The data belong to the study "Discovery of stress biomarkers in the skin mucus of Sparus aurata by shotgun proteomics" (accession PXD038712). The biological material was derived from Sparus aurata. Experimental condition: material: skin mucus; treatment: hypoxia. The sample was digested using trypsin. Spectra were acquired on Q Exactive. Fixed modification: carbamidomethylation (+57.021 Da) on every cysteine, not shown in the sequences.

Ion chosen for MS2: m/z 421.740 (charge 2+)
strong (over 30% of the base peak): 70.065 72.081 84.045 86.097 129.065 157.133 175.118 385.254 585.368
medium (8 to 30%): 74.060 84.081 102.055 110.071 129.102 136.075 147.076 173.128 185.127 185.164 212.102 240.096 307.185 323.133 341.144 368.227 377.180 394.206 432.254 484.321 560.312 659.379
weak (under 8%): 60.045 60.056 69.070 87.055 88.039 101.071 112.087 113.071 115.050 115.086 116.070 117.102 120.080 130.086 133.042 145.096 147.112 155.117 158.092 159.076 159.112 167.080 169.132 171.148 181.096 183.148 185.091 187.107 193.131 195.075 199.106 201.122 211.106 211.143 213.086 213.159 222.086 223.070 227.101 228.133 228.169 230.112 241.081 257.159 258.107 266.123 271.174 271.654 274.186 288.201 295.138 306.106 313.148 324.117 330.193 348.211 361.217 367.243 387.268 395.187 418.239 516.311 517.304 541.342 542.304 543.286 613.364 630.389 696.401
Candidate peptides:
* EQTVPLR (confidence 0.99)
Theoretical neutral mass: 841.4658 Da
Intensity explained: 54%
Bonds covered: 5 of 6
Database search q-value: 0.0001
From protein: Proteasome subunit beta (PSMB1, A0A671U3W2)
Observed mass: 841.465 Da
Residues whose order the peaks leave open: E1-Q2
Peak labels: 70.065: immonium P | 72.081: immonium V | 74.060: immonium T | 84.045: immonium E-18 | 86.097: immonium L/I | 101.071: immonium Q | 102.055: a1 | 112.087: immonium R-17 | 158.092: y1-17 | 173.128: internal TV-28 | 175.118: y1 | 183.148: internal PL-28 | 201.122: internal TV | 211.143: internal PL | 230.112: a2 | 240.096: b2-18 | 241.081: b2-17 | 258.107: b2 | 271.174: y2-17 | 288.201: y2 | 341.144: b3-18 | 348.211: y6-18^2 | 367.243: y3-18 | 368.227: y3-17 | 385.254: y3 | 484.321: y4 | 585.368: y5 | 696.401: y6-17
Probably co-isolated: AIVQASVR [z=2] - 185.127: b2 | 274.186: y2 | 361.217: y3 | 432.254: y4 | 560.312: y5 | 659.379: y6